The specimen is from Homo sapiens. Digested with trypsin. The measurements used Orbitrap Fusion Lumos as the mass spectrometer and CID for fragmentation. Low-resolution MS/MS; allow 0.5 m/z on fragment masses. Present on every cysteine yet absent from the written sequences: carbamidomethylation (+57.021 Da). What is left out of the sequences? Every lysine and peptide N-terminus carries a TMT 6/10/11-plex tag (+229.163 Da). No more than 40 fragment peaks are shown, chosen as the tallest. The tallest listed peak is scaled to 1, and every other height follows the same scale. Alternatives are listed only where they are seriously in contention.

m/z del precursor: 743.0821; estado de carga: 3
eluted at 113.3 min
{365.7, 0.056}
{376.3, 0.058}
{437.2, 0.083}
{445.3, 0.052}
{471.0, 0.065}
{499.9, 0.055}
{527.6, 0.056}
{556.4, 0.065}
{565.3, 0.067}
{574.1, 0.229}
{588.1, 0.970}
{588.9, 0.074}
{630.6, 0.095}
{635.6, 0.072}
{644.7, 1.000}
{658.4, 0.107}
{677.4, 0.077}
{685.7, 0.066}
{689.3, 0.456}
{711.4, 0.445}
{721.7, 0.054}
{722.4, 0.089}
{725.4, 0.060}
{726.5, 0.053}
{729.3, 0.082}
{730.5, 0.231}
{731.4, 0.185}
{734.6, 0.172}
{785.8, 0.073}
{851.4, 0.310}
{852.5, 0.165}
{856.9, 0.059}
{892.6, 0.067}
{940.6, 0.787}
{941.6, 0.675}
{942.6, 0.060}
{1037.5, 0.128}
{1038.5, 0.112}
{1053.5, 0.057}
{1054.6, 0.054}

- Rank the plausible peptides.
  QSPPPDWHLPLPQEK
Estimated confidence: confident

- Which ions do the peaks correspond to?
  376.3  y1
730.5  y4
365.7  y4^2
940.6  y6
471.0  y6^2
1053.5  y7
527.6  y7^2
689.3  y9^2
445.3  b2
851.4  b6
1037.5  b7
588.1  b8^2
644.7  b9^2
852.5  b6 13C

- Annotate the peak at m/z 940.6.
  What appears at m/z 940.6 is y6, namely the last 6 residues (PLPQEK), charge 1+.

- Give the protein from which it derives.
  Synaptic plasticity regulator PANTS (C22orf39, Q6P5X5), residues 89 to 103.

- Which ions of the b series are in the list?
  b2, b6, b7, b8 and b9.

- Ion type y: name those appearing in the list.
  y1, y4, y6, y7 and y9.